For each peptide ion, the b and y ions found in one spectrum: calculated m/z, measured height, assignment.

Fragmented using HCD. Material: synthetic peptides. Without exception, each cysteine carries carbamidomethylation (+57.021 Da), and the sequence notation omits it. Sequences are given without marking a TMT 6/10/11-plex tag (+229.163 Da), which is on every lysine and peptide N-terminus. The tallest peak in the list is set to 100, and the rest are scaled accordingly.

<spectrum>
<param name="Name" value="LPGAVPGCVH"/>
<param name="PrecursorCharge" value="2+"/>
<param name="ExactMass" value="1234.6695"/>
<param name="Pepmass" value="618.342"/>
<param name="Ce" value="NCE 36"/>
<mzs>1080.607 981.539 893.430 821.508 739.356 668.318 667.434 569.250 568.366 497.328 472.197 440.307 415.176 343.254 255.145 156.077</mzs>
<intensities>9 19 11 6 2 3 89 55 52 6 4 1 7 69 19 100</intensities>
<annotation>"b9" "b8" "y9" "b7" "y7" "y6" "b5" "y5" "b4" "b3" "y4" "b2" "y3" "b1" "y2" "y1"</annotation>
</spectrum>

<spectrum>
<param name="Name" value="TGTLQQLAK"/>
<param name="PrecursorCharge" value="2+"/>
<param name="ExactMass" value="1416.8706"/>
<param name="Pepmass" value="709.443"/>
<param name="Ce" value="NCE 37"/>
<mzs>1087.667 1042.609 1030.646 971.572 929.598 858.488 816.514 730.430 688.456 602.371 560.397 489.287 447.313 388.239 376.276 331.218</mzs>
<intensities>27 31 9 47 20 84 39 77 54 57 62 84 90 28 100 47</intensities>
<annotation>"y8" "b8" "y7" "b7" "y6" "b6" "y5" "b5" "y4" "b4" "y3" "b3" "y2" "b2" "y1" "b1"</annotation>
</spectrum>

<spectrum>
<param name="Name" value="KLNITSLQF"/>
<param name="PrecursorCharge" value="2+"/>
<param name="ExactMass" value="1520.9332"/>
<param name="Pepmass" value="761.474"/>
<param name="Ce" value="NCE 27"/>
<mzs>1228.803 1115.719 1028.687 927.639 814.555 700.512 678.934 614.905 587.428 558.363 514.847 464.323 407.229 294.145</mzs>
<intensities>7 5 5 4 3 2 100 47 3 34 16 8 2 9</intensities>
<annotation>"b7" "b6" "b5" "b4" "b3" "b2" "b8++" "b7++" "b1" "b6++" "b5++" "b4++" "y3" "y2"</annotation>
</spectrum>

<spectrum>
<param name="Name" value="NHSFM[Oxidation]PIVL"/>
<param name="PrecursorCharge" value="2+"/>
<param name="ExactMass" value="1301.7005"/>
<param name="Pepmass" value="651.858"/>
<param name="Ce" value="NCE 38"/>
<mzs>862.408 715.372 568.304 536.776 481.272 480.234 441.307 431.708 358.190 231.170</mzs>
<intensities>27 25 18 2 10 4 2 100 33 5</intensities>
<annotation>"b5" "b4" "b3" "b7++" "b2" "b6++" "y4" "b5++" "b4++" "y2"</annotation>
</spectrum>